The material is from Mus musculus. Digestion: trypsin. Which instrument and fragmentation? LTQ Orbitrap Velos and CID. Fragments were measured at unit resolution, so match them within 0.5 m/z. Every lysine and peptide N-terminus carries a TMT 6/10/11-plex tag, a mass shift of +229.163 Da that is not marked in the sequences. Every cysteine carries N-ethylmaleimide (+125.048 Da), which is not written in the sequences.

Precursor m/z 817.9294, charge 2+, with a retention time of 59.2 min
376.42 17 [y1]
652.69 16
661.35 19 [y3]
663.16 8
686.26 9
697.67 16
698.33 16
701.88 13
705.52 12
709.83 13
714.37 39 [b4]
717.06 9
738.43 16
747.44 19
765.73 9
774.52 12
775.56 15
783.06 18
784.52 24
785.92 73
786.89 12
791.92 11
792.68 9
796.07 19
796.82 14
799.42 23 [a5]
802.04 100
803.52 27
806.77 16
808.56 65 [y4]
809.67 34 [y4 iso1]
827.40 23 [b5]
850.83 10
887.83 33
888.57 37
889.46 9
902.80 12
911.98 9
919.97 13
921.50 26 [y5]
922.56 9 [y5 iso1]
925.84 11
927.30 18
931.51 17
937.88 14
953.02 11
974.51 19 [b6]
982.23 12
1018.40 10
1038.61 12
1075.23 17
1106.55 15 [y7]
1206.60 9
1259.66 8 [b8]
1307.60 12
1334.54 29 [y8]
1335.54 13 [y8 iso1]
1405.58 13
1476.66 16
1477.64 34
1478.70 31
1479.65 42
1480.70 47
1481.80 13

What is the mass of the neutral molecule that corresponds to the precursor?
It comes to 1633.844 Da, via (m/z − 1.00728) × 2.

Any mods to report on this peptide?
No.

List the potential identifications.
ACGQIFCGK
Match probability: 0.99

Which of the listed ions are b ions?
b4, b5, b6 and b8.

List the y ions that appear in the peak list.
y1, y3, y4, y5, y7 and y8.

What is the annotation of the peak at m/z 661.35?
For m/z 661.35, the assignment is y3: the last 3 residues (CGK), charge 1+.